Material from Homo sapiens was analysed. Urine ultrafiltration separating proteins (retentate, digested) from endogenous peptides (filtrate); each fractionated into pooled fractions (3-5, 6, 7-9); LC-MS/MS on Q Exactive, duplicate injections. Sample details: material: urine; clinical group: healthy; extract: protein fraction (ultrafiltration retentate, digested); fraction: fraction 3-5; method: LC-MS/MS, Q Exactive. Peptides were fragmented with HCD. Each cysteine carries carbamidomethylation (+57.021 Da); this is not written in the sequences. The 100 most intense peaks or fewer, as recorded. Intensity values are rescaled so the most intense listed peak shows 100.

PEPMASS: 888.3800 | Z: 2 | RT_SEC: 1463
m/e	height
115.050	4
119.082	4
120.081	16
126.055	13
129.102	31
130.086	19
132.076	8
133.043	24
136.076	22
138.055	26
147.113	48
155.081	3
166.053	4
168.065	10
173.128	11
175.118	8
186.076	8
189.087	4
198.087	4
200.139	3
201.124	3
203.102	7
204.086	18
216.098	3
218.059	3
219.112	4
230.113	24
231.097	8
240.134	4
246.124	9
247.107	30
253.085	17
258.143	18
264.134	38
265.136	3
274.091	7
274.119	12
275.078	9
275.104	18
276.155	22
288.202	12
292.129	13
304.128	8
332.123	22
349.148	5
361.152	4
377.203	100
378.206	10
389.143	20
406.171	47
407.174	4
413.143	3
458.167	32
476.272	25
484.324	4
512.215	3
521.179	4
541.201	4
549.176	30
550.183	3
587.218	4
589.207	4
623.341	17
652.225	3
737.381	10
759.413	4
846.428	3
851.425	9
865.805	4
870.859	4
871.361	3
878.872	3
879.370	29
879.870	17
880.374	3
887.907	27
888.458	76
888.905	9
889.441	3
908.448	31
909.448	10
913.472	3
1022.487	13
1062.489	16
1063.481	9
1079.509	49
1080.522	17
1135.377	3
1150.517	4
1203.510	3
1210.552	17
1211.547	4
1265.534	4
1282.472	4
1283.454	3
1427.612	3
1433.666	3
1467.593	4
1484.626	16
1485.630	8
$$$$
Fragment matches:
  147.113 y1 +K
  276.155 y2 +E
  377.203 y3 +T
  476.272 y4 +V
  623.341 y5 +F
  737.381 y6 +N
  851.425 y7 +N
  908.448 y8 +G
  1022.487 y9 +N
  1079.509 y10 +G
  1210.552 y11 +M
  1427.612 y13 +GC
  1484.626 y14 +G
  292.129 b2 +QY
  349.148 b3 +G
  406.171 b4 +G
  129.102 y1-H2O
  130.086 y1-NH3
  258.143 y2-H2O
  1062.489 y10-NH3
  1467.593 y14-NH3
  274.119 b2-H2O
  275.104 b2-NH3
  332.123 b3-NH3
  389.143 b4-NH3
  549.176 b5-NH3
  1282.472 b12-H2O
  1283.454 b12-NH3
  264.134 a2
  879.370 prec-H2O++
  115.050 GG internal
  173.128 VT-CO internal
  201.124 VT internal
  203.102 TE-CO internal
  218.059 GC internal
  231.097 TE internal
  275.078 GGC internal
  120.081 immonium F
  133.043 immonium C(cam)
  136.076 immonium Y
  265.136 a2 isotope
  378.206 y3 isotope
  407.174 b4 isotope
  550.183 b5-NH3 isotope
  879.870 prec-H2O++ isotope
  880.374 prec-H2O++ 2nd isotope
  909.448 y8 isotope
  1080.522 y10 isotope
  1211.547 y11 isotope
  1485.630 y14 isotope
Proposed peptides:
1. QYGGCMGNGNNFVTEK (confidence 0.99)
PTMs: only the fixed ones
Theoretical neutral mass: 1774.7403 Da
Bonds covered: 14 of 15
Protein: Protein AMBP (AMBP, P02760)
Protein positions: 260-275
Residues the ladder does not order: Q1-Y2